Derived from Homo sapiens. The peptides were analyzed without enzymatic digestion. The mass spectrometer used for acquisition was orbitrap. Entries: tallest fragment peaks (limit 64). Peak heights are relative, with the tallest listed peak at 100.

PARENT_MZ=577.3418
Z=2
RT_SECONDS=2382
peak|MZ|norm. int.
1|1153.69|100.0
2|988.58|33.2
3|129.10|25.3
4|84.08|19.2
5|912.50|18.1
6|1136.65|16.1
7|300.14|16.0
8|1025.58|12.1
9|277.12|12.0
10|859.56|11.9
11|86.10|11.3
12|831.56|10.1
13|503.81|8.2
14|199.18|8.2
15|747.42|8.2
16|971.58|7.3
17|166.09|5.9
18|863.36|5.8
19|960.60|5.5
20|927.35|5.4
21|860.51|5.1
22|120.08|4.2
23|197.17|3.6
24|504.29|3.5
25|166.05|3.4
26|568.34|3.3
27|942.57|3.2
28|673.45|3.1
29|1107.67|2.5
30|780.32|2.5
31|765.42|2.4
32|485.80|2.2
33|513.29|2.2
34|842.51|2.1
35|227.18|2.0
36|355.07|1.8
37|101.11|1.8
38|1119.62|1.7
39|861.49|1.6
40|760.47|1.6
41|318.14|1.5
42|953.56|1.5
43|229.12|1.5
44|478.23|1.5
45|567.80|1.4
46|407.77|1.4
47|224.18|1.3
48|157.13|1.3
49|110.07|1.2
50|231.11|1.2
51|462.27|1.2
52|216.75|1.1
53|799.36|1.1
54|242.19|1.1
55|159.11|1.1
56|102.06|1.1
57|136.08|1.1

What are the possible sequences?
KIFRKSVEF (0.99)

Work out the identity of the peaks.
84.08: immonium K-NH3
86.10: immonium L/I
101.11: a1+
102.06: immonium E
120.08: immonium F
166.09: y1+
224.18: b2-H2O+
242.19: b2+
277.12: y2-H2O+
485.80: b8-H2O++
504.29: y8-H2O++
513.29: y8++
568.34: prec-H2O++
673.45: b5+
747.42: y6-H2O+
760.47: b6+
765.42: y6+
831.56: a7+
842.51: b7-NH3+
859.56: b7+
912.50: y7+
960.60: a8+
971.58: b8-NH3+
988.58: b8+
1025.58: y8+

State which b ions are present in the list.
b2, b5, b6, b7 and b8.

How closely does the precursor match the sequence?
Theoretical m/z 577.3400; mass error +3.0 ppm.